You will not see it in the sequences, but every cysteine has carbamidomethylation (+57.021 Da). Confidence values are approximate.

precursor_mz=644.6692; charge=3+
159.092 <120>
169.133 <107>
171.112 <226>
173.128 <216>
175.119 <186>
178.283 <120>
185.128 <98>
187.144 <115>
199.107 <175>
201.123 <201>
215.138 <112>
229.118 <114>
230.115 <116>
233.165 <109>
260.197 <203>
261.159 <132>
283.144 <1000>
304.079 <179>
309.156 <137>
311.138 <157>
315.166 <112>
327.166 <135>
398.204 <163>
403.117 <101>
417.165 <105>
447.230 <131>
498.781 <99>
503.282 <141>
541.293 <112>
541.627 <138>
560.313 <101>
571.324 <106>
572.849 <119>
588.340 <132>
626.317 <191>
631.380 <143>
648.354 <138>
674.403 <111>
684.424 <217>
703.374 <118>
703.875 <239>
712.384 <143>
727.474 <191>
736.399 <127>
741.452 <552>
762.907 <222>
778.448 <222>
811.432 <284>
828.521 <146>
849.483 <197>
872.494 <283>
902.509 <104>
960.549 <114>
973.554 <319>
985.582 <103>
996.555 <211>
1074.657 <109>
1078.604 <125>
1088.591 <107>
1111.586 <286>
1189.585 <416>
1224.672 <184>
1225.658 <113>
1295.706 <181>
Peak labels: {"260.197": "y2 +IK", "503.282": "y4 +DQ", "631.380": "y5 +K", "778.448": "y6 +F", "849.483": "y7 +A", "996.555": "y8 +F", "498.781": "y8 2+", "1111.586": "y9 +N[Deamidated]", "1224.672": "y10 +L", "1295.706": "y11 +A", "648.354": "y11 2+", "712.384": "y12 2+ +Q", "762.907": "y13 2+ +T", "811.432": "y14 2+ +P", "541.293": "y14 3+", "311.138": "b2 +YF", "703.374": "y12-H2O 2+", "703.875": "y12-NH3 2+", "283.144": "a2", "309.156": "int(PTQ-H2O)", "327.166": "int(PTQ)", "398.204": "int(PTQA)", "626.317": "int(PTQALN[Deamidated])", "541.627": "y14 3+ isotope"}
Best hit: YFPTQALN[Deamidated]FAFKDQIK
Confidence: near certain, 99%
Modifications: deamidation on N8 | Mass error: +1.5 ppm | Matched intensity: 44% | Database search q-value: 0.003 | Precursor neutral mass: 1930.986 Da | Stretches of unproven order: Y1-F2, D13-Q14, I15-K16

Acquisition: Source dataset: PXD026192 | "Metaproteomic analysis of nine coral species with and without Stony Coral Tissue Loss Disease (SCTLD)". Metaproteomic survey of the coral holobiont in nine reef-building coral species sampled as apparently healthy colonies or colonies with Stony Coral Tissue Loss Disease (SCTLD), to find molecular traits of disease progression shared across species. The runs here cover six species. Experimental condition: organism: Meandrina meandrites; material: coral nubbin (tissue with skeleton). Proteolysis was carried out with trypsin. Source instrument: Orbitrap Fusion Lumos.